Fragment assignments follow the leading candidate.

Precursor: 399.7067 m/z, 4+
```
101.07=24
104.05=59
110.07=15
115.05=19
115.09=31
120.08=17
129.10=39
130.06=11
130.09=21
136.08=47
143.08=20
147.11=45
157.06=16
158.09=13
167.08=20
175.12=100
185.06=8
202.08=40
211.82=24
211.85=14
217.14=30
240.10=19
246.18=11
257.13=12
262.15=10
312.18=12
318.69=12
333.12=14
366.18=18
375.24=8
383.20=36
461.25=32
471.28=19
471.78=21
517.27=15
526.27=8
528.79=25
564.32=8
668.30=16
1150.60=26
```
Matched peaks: 175.12 (y1 +R), 312.18 (y2 +H), 318.69 (y5^2 +RAP), 461.25 (y8^2 +GID), 1150.60 (y10 +TQ), 202.08 (b2 +SN), 333.12 (b3 +M), 158.09 (y1-NH3), 185.06 (b2-NH3), 101.07 (immonium Q), 104.05 (immonium M), 110.07 (immonium H)
Rank 1: SNMITQGIDRAPHR
Assignment confidence: confident
Modified residues: none | Elemental formula: C65H110N24O21S | Monoisotopic mass: 1594.7998 Da | Precursor error: -1.3 ppm | Matched intensity: 38% | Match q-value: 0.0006 | From protein: Dihydroxy-acid dehydratase (ilvD, P51785) | Position in protein: 6-19 | Observed mass: 1594.798 Da

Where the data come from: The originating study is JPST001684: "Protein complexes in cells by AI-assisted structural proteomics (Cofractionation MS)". Sample source (organism): Bacillus subtilis subsp. subtilis str. 168. Sample details: strain: 168. Digestion of the proteins employed trypsin. The experiment used Q Exactive as its mass spectrometer.